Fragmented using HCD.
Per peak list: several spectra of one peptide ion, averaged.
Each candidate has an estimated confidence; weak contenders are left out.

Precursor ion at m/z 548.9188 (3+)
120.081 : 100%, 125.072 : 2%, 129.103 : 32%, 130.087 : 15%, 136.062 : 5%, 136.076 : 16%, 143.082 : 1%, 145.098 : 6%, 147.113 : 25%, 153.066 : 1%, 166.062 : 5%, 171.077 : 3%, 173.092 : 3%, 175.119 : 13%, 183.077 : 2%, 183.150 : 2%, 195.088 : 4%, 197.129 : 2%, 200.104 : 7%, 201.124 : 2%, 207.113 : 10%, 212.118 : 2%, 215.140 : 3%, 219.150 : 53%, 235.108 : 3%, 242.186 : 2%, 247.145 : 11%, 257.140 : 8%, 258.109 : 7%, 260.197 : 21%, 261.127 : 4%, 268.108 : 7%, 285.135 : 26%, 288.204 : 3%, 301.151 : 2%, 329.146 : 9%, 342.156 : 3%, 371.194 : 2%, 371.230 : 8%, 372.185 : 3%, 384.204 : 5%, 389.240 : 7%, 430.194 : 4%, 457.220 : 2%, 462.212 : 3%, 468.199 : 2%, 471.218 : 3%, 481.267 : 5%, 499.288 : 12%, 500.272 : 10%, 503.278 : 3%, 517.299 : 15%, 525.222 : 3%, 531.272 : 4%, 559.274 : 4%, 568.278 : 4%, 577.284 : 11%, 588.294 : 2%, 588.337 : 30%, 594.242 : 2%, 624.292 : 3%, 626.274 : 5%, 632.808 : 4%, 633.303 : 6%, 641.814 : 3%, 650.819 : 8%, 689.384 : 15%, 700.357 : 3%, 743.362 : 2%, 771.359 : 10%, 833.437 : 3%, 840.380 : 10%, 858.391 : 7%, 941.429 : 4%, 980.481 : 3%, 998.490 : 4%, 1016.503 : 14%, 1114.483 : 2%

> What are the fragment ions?
147.113: y1 +K; 260.197: y2 +I; 389.240: y3 +E; 517.299: y4 +Q; 588.337: y5 +A; 689.384: y6 +T; 833.437: y8 +GS; 1114.483: y11 +GGS[Phospho]; 626.274: y12++ +H; 247.145: b2 +FV; 531.272: b4 +FH; 588.294: b5 +G; 129.103: y1-H2O; 130.087: y1-NH3; 242.186: y2-H2O; 371.230: y3-H2O; 499.288: y4-H2O; 500.272: y4-NH3; 1016.503: y11-H3PO4; 577.284: y12-H3PO4++; 650.819: y13-H3PO4++; 700.357: y14-H3PO4++; 771.359: b8-H3PO4; 858.391: b9-H3PO4; 219.150: a2; 503.278: a4; 145.098: internal TA-CO; 173.092: internal TA; 195.088: internal HG; 200.104: internal AQ; 257.140: internal FH-CO; 258.109: internal QE; 285.135: internal FH; 301.151: internal TAQ; 329.146: internal AQE; 342.156: internal FHG; 371.194: internal QEI; 384.204: internal VFH; 430.194: internal TAQE; 120.081: imm(F)

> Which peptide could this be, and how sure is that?
1. FVFHGGS[Phospho]GSTAQEIK (very strong, 98%)